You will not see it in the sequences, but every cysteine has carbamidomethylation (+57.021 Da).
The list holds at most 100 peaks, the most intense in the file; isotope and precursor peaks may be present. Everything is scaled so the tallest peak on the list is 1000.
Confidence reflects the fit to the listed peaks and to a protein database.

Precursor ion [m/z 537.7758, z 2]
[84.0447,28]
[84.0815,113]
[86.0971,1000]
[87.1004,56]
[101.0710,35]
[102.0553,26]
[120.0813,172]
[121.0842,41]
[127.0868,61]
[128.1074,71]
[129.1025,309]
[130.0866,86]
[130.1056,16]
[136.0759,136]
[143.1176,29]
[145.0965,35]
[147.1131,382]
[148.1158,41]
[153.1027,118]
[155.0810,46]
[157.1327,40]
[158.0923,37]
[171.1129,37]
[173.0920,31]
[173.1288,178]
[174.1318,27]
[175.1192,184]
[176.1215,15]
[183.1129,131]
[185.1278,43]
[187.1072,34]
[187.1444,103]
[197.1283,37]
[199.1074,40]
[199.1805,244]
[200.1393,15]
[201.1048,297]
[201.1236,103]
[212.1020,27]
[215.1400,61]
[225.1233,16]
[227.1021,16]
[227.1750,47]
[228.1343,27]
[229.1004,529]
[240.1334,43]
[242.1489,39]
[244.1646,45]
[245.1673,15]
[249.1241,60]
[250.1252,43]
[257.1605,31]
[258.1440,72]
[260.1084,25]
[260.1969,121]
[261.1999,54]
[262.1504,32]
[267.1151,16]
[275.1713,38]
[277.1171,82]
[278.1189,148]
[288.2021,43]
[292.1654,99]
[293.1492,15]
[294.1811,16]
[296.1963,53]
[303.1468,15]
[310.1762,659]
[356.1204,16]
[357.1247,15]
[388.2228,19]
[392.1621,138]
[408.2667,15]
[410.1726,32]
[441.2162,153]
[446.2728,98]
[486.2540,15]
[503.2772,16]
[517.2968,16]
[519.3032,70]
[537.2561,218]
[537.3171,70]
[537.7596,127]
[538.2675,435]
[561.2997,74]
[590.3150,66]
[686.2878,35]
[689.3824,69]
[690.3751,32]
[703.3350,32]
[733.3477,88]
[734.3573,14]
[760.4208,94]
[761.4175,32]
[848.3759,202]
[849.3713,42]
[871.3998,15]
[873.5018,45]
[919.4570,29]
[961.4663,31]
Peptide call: LLDGDDGTLR
Estimated confidence: 99%
Mods: none
Theoretical neutral mass: 1073.5353 Da
Precursor error: +1.6 ppm
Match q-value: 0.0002
Taxon: Felis catus
Neutral mass: 1073.537 Da
Residues whose order the peaks leave open: G4-D5, G7-T8
Peak identities:
  86.0971 imm L/I
  199.1805 a2
  848.3759 y8
  175.1192 y1
  446.2728 y4
  733.3477 y7
  561.2997 y5
  87.1004 imm L/I isotope
  227.1750 b2
  288.2021 y2
  158.0923 y1-NH3
  961.4663 y9
  176.1215 y1 isotope
  734.3573 y7 isotope

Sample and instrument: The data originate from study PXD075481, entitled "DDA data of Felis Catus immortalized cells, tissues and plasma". Species: Felis catus. The sample: material: brain tissue; health: healthy. Protease: trypsin. How were the spectra acquired? On Q Exactive HF, using HCD.